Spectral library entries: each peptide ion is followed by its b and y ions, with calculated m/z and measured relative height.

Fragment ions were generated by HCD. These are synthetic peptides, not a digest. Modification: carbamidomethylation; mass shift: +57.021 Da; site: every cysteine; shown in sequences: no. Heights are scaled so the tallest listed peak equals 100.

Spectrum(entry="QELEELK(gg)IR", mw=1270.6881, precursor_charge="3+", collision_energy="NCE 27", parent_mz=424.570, mass=[175.119, 258.108, 265.674, 288.203, 322.216, 371.193, 386.737, 500.235, 507.801, 530.341, 629.278, 643.425, 742.362, 772.468, 901.510], intensity=[31, 11, 11, 100, 17, 9, 3, 10, 5, 95, 14, 31, 7, 23, 9], assignment=["y1", "b2", "y3^2", "y2", "y4^2", "b3", "y5^2", "b4", "y7^2", "y3", "b5", "y4", "b6", "y5", "y6"])

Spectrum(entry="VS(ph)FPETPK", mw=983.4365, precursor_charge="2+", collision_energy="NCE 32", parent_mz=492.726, mass=[147.113, 244.166, 267.074, 286.158, 345.213, 359.692, 443.191, 571.309, 718.377, 885.375], intensity=[19, 73, 8, 37, 26, 2, 6, 100, 17, 6], assignment=["y1", "y2", "b2", "y5^2", "y3", "y6^2", "y7^2", "y5", "y6", "y7"])

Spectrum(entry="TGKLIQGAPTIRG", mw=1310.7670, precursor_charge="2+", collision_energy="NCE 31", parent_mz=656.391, mass=[159.076, 232.140, 287.171, 345.224, 400.255, 513.340, 543.325, 577.356, 605.867, 614.362, 618.875, 641.398, 671.383, 698.420, 769.457, 799.442, 912.526, 1025.610, 1080.641], intensity=[2, 4, 37, 1, 77, 44, 34, 23, 9, 11, 3, 16, 81, 2, 7, 100, 71, 37, 1], assignment=["b2", "y2", "b3", "y3", "b4", "b5", "y5", "y11^2", "y12^2", "y6", "b12^2", "b6", "y7", "b7", "b8", "y8", "y9", "y10", "b11"])